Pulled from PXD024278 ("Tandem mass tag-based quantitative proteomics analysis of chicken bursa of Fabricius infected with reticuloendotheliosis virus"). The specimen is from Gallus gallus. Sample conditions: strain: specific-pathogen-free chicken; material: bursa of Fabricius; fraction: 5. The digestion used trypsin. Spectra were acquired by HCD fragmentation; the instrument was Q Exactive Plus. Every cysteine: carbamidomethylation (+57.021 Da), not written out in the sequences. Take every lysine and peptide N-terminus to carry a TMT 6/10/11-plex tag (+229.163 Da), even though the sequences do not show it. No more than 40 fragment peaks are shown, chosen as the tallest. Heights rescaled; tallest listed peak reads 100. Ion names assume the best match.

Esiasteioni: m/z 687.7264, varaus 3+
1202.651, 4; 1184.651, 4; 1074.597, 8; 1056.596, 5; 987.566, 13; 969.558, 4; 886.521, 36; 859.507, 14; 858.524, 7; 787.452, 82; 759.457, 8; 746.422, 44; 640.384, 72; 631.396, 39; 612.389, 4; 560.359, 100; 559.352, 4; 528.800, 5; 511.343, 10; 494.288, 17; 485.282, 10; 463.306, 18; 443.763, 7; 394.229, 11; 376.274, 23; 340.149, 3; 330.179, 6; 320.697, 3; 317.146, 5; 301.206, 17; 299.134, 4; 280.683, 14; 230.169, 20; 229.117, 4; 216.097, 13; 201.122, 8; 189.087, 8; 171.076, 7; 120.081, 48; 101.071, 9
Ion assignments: 376.27 [y1] | 463.31 [y2] | 560.36 [y3] | 280.68 [y3^2+] | 631.40 [y4] | 746.42 [y5] | 859.51 [y6] | 494.29 [y7^2+] | 301.21 [b1] | 511.34 [b3] | 640.38 [b4] | 787.45 [b5] | 886.52 [b6] | 987.57 [b7] | 1074.60 [b8] | 1202.65 [b9] | 485.28 [y7-H2O^2+] | 528.80 [y8-H2O^2+] | 969.56 [b7-H2O] | 1056.60 [b8-H2O] | 1184.65 [b9-H2O] | 612.39 [a4] | 759.46 [a5] | 858.52 [a6] | 171.08 [internal TS-H2O] | 189.09 [internal TS] | 201.12 [internal VT] | 216.10 [internal SQ] | 229.12 [internal ID] | 299.13 [internal TSQ-H2O] | 317.15 [internal TSQ] | 101.07 [Q immonium] | 120.08 [F immonium] | 230.17 [cleaved tag]
Top hit: APLEFVTSQIDAPSK [secure, 99%]
Modified residues: only the fixed ones | Theoretical neutral mass: 2060.1560 Da | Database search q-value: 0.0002 | Protein match: ADP dependent glucokinase (ADPGK, A0A8V0ZRD0) | Protein positions: 423-437 | Measured neutral mass: 2060.157 Da | Residues whose order the peaks leave open: P2-L3